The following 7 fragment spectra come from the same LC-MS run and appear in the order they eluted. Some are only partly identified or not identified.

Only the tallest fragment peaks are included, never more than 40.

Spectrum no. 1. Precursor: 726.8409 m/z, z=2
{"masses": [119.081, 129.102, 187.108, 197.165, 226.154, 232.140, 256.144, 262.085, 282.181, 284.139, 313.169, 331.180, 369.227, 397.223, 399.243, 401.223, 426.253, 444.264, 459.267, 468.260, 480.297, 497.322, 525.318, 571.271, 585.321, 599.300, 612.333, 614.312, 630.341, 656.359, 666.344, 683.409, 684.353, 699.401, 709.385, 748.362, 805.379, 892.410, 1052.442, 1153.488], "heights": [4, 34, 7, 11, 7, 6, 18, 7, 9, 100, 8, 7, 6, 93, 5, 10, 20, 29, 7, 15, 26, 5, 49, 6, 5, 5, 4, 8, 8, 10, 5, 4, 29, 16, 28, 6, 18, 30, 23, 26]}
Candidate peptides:
#1 VSITC[Carbamidomethyl]SGSSN[Deamidated]NIGR, probability 0.90
Chemical formula: C56H97N19O24S | Theoretical neutral mass: 1451.6675 Da
Annotation: b2 (187.11), y2 (232.14), b3-H2O (282.18), y4 (459.27), y7 (748.36), y8 (805.38), y9 (892.41), y10 (1052.44), y11 (1153.49)

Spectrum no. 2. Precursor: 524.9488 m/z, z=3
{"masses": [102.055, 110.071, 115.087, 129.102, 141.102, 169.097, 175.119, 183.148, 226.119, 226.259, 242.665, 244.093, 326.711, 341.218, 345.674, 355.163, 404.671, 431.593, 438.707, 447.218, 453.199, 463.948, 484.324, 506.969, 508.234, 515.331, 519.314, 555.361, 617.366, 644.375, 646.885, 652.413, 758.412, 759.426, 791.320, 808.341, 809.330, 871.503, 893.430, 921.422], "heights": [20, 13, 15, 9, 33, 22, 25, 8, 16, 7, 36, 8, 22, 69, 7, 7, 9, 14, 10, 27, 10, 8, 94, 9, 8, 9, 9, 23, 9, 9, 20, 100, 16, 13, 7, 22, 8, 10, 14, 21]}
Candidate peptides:
#1 C[Pyro-carbamidomethyl]KVHNEGLPAPIVR, probability 0.35
Annotation: E immonium (102.06), H immonium (110.07), int PA-CO (141.10), int PA (169.10), y1 (175.12), y4++ (242.67), int NE (244.09), y6++ (326.71), b7++ (404.67), y4 (484.32), b4 (508.23), y5 (555.36), y6 (652.41), b7-NH3 (791.32), b7 (808.34), a8 (893.43), b8 (921.42)

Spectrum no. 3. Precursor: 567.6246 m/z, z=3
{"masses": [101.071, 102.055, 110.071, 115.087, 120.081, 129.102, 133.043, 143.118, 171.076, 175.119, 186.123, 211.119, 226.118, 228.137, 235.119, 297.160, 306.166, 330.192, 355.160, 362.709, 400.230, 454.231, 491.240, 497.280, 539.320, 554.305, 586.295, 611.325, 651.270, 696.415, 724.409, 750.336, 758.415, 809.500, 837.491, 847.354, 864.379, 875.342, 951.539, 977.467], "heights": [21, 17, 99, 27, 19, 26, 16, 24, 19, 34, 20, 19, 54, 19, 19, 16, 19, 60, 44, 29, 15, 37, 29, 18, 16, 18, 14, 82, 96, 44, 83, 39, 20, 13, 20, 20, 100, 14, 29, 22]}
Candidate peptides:
#1 ARPGTQLLNVC[Carbamidomethyl]MNAR, probability 0.99
Chemical formula: C69H121N25O21S2 | Theoretical neutral mass: 1699.8610 Da
Annotation: Q immonium (101.07), C(cam) immonium (133.04), y1 (175.12), b2-NH3 (211.12), b6-H2O++ (297.16), b6++ (306.17), b7++ (362.71), y4 (491.24), b6 (611.33), y5 (651.27), a7 (696.42), b7 (724.41), y6 (750.34), a8 (809.50), b8 (837.49), y7-NH3 (847.35), y7 (864.38), b9 (951.54), y8 (977.47)

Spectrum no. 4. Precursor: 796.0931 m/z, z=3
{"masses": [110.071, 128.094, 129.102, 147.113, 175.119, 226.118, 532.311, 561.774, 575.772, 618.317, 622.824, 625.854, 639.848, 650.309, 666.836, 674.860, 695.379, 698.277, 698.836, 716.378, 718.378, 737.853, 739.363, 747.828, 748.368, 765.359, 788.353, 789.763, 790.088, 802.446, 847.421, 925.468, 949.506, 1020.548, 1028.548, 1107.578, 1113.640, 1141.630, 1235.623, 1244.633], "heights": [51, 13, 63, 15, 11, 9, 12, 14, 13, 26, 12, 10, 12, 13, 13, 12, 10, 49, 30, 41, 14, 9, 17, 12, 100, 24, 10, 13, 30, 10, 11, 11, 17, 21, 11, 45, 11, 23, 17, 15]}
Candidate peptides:
#1 RKGQETISQLHSAFNLSELAR with an M+1 precursor, probability 0.90
Chemical formula: C102H169N33O33 | Theoretical neutral mass: 2384.2561 Da
Annotation: H immonium (110.07), y1 (175.12), y11++ (622.82), b11++ (639.85), p-H2O+++ (789.76), p-NH3+++ (790.09), y7 (802.45), y8 (949.51), y9 (1020.55), b9 (1028.55), y10 (1107.58), a10 (1113.64), b10 (1141.63), y11 (1244.63)

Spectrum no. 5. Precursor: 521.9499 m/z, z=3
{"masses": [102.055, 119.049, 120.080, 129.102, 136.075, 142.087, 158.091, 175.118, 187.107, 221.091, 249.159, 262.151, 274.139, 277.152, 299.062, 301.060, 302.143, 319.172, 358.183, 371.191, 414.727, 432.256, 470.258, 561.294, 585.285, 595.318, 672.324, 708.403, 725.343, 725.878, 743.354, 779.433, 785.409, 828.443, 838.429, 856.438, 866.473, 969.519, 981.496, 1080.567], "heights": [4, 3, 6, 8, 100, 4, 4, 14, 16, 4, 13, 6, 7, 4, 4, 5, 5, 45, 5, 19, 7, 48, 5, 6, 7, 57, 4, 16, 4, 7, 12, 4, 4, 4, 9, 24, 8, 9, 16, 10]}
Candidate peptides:
#1 IPSK[Carboxymethyl]VDSALYLGSR, probability 0.70
Annotation: Y immonium (136.08), y1-NH3 (158.09), y1 (175.12), int LY-CO (249.16), y2 (262.15), int SK[Carboxymethyl] (274.14), int LY (277.15), y3-NH3 (302.14), y3 (319.17), int PSK[Carboxymethyl] (371.19), y4 (432.26), int PSK[Carboxymethyl]V (470.26), int PSK[Carboxymethyl]VD (585.29), y5 (595.32), y6 (708.40), y13++ (725.88), y7 (779.43), b7 (785.41), a8 (828.44), b8-H2O (838.43), b8 (856.44), y8 (866.47), b9 (969.52), y9 (981.50), y10 (1080.57)

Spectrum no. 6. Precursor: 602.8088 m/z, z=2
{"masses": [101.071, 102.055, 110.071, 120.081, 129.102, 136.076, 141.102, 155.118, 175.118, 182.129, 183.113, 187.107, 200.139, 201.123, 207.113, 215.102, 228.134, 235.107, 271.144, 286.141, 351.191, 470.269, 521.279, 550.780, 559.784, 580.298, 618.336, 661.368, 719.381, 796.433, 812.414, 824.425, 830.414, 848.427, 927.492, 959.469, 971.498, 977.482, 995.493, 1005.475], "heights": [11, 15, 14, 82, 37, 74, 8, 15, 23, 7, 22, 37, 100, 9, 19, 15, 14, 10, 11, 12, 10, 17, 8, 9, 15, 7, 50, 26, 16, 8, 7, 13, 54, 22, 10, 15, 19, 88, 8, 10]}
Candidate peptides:
#1 NIFE[Dehydrated]TPFQAR, probability 0.85
Chemical formula: C56H81N15O15 | Theoretical neutral mass: 1203.6037 Da
Annotation: Q immonium (101.07), F immonium (120.08), y1 (175.12), a2 (200.14), b2 (228.13), y6-H2O++ (351.19), y4 (521.28), y5 (618.34), y6 (719.38), y7 (830.41), b8 (959.47), y8 (977.48)

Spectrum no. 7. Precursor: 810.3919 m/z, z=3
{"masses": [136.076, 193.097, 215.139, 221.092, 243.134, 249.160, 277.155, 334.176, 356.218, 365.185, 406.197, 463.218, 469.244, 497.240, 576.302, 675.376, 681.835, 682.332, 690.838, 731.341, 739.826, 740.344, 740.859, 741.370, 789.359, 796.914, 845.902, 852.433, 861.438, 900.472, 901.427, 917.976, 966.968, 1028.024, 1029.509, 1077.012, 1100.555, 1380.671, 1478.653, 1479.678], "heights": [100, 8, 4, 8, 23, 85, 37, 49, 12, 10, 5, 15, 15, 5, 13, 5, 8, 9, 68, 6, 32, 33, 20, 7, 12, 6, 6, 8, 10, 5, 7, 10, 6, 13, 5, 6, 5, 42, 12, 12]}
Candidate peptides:
#1 YLGYLEIVPNS[Phospho]AEERLHSMK, probability 0.98
Chemical formula: C105H166N27O35PS | Theoretical neutral mass: 2428.1498 Da
Annotation: Y immonium (136.08), int GY-CO (193.10), int LE-CO (215.14), int GY (221.09), int LE (243.13), a2 (249.16), b2 (277.16), b3 (334.18), int LEI (356.22), y3 (365.19), int YLE (406.20), int GYLE (463.22), a4 (469.24), b4 (497.24), y12-H3PO4++ (690.84), y12++ (739.83), y13++ (789.36), y14-H3PO4++ (796.91), y14++ (845.90), y15-H3PO4++ (861.44), y7 (900.47), y15-H2O++ (901.43), y16-H3PO4++ (917.98), y16++ (966.97), y18-H3PO4++ (1028.02), y8 (1029.51), y18++ (1077.01), y9 (1100.56), y12-H3PO4 (1380.67), y12 (1478.65)

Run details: Digest: trypsin. Acquired on Orbitrap Exploris 480.